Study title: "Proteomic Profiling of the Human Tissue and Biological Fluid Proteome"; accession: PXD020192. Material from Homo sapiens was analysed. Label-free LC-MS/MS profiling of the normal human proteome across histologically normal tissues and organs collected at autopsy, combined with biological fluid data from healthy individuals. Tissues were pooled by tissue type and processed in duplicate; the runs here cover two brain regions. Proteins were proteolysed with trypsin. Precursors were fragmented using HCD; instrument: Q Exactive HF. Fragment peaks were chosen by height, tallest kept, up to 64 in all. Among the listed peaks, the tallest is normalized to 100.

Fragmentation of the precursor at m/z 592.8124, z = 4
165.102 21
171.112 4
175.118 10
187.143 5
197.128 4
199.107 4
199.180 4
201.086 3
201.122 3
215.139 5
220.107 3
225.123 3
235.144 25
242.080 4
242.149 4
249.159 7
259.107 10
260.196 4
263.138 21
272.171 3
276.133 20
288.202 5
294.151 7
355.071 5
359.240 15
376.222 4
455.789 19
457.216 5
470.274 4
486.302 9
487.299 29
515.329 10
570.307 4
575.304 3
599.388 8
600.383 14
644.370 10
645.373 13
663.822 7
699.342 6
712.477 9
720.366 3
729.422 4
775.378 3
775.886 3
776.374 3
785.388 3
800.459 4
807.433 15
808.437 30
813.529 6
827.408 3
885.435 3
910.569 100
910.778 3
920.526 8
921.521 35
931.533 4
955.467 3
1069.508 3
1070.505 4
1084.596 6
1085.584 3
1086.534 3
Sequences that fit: {"[+57.0215]-VHYLEQQNKEIEAEIQALR": "65%", "VH[+57.0215]YLEQQNKEIEAEIQALR": "10%"}
The peaks do not settle the modification site.
Neutral mass: 2367.220 Da
Peaks accounted for under the best match: y1 175.12 | b3-H2O²⁺ 220.11 | y2 288.20 | b2 294.15 | y3 359.24 | b3 457.22 | y4-NH3 470.27 | y4 487.30 | b4 570.31 | y5 600.38 | b10²⁺ 663.82 | b5 699.34 | b11²⁺ 720.37 | y6 729.42 | b12-H2O²⁺ 775.89 | b12-NH3²⁺ 776.37 | y7 800.46 | b6 827.41 | b7 955.47 | b8 1069.51 | b8+i 1070.51